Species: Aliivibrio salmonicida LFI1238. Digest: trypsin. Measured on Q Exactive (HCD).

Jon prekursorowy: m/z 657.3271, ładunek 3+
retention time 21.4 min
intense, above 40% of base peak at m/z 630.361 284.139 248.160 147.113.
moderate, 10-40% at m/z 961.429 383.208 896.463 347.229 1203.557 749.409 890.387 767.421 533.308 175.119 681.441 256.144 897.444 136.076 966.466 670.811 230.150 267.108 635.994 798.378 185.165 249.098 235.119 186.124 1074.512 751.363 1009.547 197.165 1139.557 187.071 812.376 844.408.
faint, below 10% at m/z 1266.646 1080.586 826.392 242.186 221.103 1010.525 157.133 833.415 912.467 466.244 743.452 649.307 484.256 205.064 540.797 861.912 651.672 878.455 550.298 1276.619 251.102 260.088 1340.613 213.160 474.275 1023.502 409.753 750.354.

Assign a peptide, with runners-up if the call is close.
{"KLGM(ox)EEGEAIEHPWVTK": "99%"}

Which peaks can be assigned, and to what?
y5 = 630.361, int(PW) = 284.139, y2 = 248.160, y1 = 147.113, b9 = 961.429, int(PWV) = 383.208, y7 = 896.463, y3 = 347.229, b11 = 1203.557, y6-H2O = 749.409, b8 = 890.387, y6 = 767.421, y4 = 533.308, int(PW-CO) = 256.144, b12++ = 670.811, y2-H2O = 230.150, int(EH) = 267.108, precursor-CH4SO+++ = 635.994, int(EH-H2O) = 249.098, int(HP) = 235.119, b10 = 1074.512, y8 = 1009.547, b11-CH4SO = 1139.557, int(EG) = 187.071, b14++ = 812.376, y11 = 1266.646, y9 = 1080.586, b8-CH4SO = 826.392, b2 = 242.186, int(PWVT) = 484.256, int(GM(ox)) = 205.064, y9++ = 540.797, b15++ = 861.912, y7-H2O = 878.455, b12-CH4SO = 1276.619, b12 = 1340.613